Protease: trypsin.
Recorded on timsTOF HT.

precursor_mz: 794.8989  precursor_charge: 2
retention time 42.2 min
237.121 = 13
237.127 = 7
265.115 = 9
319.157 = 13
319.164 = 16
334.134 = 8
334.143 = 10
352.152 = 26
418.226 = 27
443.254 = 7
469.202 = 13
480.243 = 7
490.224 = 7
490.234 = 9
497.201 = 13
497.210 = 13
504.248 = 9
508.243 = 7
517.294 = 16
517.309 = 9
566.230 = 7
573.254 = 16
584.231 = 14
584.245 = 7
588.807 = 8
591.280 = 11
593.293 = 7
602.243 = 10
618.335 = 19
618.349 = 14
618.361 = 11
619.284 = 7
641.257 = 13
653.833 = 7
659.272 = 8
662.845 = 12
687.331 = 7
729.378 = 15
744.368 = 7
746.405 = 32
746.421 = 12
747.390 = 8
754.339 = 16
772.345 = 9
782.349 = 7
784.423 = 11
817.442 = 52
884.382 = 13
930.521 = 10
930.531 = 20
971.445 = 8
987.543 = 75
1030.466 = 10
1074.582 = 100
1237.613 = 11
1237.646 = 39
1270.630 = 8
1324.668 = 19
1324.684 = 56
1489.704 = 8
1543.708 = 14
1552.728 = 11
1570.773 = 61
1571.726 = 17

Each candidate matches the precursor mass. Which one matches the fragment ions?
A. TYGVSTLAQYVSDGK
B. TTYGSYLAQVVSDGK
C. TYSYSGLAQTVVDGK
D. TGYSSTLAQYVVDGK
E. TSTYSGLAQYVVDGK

Answer: C
Matching the b and y ions to the spectrum gives 7 for A, 3 for B, 20 for C, 5 for D and 5 for E.

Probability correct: 99%
Peak assignments: y11 1074.58, y10 987.54, y8 817.44, y12 1237.65, y7 746.41, y4 418.23, b3 352.15, y13 1324.67, y5 517.29, y3 319.16, b7-H2O 754.34, y7-NH3 729.38, b5-H2O 584.23, y6 618.35, a2 237.12, b4-H2O 497.20, b6-H2O 641.26, y13^2+ 662.85, b5 602.24, b3-H2O 334.14, y9 930.52, b7 772.35, b2 265.12, b12 1270.63, b9 971.45, b6 659.27, y14^2+ 744.37, y13-H2O^2+ 653.83